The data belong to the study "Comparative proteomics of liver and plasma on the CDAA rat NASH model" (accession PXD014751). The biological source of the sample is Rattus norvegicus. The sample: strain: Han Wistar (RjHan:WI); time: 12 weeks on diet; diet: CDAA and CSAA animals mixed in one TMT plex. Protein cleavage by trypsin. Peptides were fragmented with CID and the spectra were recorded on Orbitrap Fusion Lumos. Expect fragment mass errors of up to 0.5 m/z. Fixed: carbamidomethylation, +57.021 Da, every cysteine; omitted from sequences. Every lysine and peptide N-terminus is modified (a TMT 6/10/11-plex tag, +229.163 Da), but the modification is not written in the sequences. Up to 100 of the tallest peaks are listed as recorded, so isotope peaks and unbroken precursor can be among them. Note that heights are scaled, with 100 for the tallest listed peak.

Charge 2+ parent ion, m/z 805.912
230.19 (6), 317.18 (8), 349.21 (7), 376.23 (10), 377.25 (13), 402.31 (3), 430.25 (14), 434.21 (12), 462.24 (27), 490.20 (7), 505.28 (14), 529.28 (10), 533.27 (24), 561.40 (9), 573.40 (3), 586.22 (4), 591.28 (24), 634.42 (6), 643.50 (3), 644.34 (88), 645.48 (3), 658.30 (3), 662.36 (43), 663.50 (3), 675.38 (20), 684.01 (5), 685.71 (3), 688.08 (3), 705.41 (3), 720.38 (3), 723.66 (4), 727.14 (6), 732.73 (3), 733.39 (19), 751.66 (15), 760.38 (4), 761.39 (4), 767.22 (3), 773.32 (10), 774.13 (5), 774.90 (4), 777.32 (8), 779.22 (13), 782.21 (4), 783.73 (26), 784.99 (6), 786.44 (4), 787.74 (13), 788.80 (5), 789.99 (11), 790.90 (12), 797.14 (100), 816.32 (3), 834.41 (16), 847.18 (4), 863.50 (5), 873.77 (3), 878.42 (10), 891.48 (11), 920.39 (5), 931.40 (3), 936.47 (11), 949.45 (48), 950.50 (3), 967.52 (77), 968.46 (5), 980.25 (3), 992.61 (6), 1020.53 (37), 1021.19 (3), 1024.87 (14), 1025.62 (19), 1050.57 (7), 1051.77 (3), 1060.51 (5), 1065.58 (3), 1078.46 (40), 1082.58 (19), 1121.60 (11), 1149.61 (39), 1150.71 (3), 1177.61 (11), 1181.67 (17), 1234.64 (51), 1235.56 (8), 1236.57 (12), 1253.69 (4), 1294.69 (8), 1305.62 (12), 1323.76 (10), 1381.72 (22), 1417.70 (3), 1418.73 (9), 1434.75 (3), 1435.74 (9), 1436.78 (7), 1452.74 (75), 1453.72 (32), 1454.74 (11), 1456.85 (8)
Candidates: {"FGVEATGEESSIR": "99%"}
Chemical formula: C66[13C]4H112N17[15N]O25 | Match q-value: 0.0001 | Taxon: Rattus norvegicus | Measured neutral mass: 1609.809 Da | Order taken from the database: I12-R13
Assigned peaks:
- y4, 462.24
- y5, 591.28
- y6, 720.38
- y7, 777.32
- y8, 878.42
- y9, 949.45
- y10, 1078.46
- y11, 1177.61
- y12, 1234.64
- b1, 377.25
- b2, 434.21
- b3, 533.27
- b4, 662.36
- b5, 733.39
- b6, 834.41
- b7, 891.48
- b8, 1020.53
- b9, 1149.61
- b10, 1236.57
- b11, 1323.76
- y7-NH3, 760.38
- y9-H2O, 931.40
- y10-H2O, 1060.51
- b4-H2O, 644.34
- b11-H2O, 1305.62
- b12-H2O, 1418.73
- a1, 349.21
- a3, 505.28
- a4, 634.42
- a5, 705.41
- a7, 863.50
- a8, 992.61
- a9, 1121.60
- parent-H2O++, 797.14
- b4-H2O isotope, 645.48
- b4 isotope, 663.50
- y9 isotope, 950.50
- b9 isotope, 1150.71
- y12 isotope, 1235.56